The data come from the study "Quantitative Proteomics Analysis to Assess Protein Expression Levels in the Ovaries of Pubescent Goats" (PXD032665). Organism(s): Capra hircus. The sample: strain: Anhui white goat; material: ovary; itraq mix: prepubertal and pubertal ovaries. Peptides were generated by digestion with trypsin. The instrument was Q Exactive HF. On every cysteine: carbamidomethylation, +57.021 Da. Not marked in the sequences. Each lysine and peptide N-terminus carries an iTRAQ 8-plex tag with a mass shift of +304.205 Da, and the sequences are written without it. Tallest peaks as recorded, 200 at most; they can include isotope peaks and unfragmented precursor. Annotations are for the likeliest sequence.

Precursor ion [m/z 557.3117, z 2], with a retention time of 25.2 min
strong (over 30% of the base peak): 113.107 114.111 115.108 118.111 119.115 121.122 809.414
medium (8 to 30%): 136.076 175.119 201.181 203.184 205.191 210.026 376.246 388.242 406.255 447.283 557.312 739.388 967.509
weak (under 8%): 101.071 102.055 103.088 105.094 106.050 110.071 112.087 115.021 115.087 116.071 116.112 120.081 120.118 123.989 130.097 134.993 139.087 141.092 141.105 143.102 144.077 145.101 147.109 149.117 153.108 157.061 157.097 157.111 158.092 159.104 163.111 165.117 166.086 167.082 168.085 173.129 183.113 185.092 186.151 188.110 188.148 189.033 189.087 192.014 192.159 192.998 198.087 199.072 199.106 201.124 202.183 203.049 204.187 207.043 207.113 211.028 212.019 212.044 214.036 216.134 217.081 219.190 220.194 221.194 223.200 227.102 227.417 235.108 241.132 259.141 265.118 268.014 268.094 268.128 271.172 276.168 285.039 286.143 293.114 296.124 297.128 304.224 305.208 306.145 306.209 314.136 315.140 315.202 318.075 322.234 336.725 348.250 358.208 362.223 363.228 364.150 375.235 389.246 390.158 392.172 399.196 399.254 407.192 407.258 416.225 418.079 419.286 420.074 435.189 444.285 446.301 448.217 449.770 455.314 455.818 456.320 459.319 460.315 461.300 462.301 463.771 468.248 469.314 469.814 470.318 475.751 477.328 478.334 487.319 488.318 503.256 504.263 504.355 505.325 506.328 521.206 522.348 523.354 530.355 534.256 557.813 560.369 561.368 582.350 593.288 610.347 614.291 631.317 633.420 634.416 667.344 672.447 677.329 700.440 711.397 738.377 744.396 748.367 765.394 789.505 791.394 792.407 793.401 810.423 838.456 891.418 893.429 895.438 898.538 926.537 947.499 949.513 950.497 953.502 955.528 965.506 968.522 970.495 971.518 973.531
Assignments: imm. E 102.055 | imm. R-NH3 112.087 | tag reporter 113.107 | tag reporter 114.111 | tag reporter 115.108 | tag reporter 116.112 | tag reporter 118.111 | tag reporter 119.115 | tag reporter 120.118 | tag reporter 121.122 | imm. Y 136.076 | y1-NH3 158.092 | y1 175.119 | y2-NH3 259.141 | y2 276.168 | a1 348.250 | y3-NH3 358.208 | int. AYE 364.150 | y3 375.235 | b1 376.246 | a2 419.286 | b2 447.283 | parent++ 557.312 | parent++ isotope 557.813 | a3 582.350 | b3 610.347 | y5 667.344 | a4 711.397 | y6 738.377 | b4 739.388 | b5 838.456
Candidate sequences:
- AAYEVTR [0.95]
Calculated mass: 1112.6133 Da; Mass error: -4.0 ppm; Explained intensity: 51%; Cleavages seen: 6 of 6; Neutral mass: 1112.609 Da; Order not shown by the fragments: none
Likely interfering peptide: RPAAPELQSPSGR (3+, m/z 557.31): y4 416.225 | y5 503.256 | y6 631.317 | b4 700.440 | y7 744.396 | b6 926.537 | y9 970.495